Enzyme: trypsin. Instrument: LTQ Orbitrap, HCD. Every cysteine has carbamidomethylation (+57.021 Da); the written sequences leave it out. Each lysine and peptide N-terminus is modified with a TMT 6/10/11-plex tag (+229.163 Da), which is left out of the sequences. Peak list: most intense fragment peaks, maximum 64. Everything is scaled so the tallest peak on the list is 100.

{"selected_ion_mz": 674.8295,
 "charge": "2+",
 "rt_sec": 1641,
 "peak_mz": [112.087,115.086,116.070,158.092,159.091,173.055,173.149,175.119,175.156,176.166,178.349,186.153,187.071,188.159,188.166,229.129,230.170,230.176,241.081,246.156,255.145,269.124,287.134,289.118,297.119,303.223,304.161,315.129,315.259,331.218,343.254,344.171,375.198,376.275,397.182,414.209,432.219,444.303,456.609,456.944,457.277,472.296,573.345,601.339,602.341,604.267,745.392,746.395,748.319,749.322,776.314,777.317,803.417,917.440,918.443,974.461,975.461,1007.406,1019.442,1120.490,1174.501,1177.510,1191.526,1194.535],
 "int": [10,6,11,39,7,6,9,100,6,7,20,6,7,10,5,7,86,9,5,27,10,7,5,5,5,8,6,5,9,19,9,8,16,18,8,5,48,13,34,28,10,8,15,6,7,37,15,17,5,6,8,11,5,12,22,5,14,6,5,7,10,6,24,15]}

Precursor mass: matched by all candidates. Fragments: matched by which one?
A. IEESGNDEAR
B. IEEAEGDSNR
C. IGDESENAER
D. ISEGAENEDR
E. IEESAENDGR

A fits best.

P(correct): 90%
Close rivals: TLEGDGDQER, probability 5%
Fragment matches, taking the likeliest candidate: 112.087 imm R-NH3 | 158.092 y1-NH3+ | 175.119 y1+ | 229.129 y2-NH3+ | 230.170 cleaved tag | 246.156 y2+ | 315.259 a1+ | 343.254 b1+ | 375.198 y3+ | 444.303 a2+ | 472.296 b2+ | 573.345 a3+ | 601.339 b3+ | 604.267 y5+ | 745.392 b5+ | 748.319 y7+ | 974.461 b7+